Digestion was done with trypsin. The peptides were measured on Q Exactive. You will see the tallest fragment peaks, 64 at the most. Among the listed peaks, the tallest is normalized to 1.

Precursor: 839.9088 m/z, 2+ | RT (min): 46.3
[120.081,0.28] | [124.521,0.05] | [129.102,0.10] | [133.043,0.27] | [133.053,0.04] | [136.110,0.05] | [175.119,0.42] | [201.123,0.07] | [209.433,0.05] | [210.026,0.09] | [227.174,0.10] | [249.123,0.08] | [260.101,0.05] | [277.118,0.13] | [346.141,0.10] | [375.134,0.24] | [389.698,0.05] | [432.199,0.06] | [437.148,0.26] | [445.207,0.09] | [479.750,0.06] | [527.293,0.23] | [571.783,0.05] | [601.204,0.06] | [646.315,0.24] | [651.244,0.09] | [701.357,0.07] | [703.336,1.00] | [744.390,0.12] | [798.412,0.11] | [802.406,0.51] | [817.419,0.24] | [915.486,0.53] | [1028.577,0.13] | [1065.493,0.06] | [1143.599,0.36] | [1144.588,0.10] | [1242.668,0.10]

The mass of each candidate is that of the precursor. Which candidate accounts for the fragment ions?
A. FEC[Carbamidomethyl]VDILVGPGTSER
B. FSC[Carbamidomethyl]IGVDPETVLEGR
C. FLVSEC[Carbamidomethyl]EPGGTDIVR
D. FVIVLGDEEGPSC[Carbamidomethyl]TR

The answer is A.

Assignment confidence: 99%
Labelled peaks: imm(F) at 120.081; imm(C(cam)) at 133.043; y1 at 175.119; int IL at 227.174; a2 at 249.123; b2 at 277.118; int C[Carbamidomethyl]VD at 375.134; b3 at 437.148; y6 at 646.315; b5 at 651.244; y7 at 703.336; y8 at 802.406; y9 at 915.486; y10 at 1028.577; y11 at 1143.599; y12 at 1242.668